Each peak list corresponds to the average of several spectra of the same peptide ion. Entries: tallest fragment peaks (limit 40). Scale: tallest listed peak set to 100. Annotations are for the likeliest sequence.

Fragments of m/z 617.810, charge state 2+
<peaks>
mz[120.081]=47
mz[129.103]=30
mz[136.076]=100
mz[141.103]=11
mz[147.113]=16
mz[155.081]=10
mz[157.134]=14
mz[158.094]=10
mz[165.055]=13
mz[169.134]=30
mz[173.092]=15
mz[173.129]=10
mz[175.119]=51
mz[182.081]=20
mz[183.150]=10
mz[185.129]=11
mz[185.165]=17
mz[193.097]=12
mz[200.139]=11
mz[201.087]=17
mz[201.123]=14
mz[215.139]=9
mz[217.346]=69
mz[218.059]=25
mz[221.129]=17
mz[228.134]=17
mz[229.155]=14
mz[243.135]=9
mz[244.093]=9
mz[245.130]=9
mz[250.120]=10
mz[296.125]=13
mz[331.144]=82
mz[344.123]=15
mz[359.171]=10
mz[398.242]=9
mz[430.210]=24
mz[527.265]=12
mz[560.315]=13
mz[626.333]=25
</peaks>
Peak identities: y1 +Y = 182.081 | y2 +N = 296.125 | b2 +C[Carbamidomethyl]G = 218.059 | b3 +L = 331.144 | b4 +V = 430.210 | b5 +P = 527.265 | b6 +V = 626.333 | imm. Y = 136.076
Interpretation: C[Carbamidomethyl]GLVPVLAENY, probability 0.99
Theoretical neutral mass: 1233.6064 Da; Share of listed intensity explained: 35%

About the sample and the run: Sample: Escherichia coli. Which fragmentation method? HCD.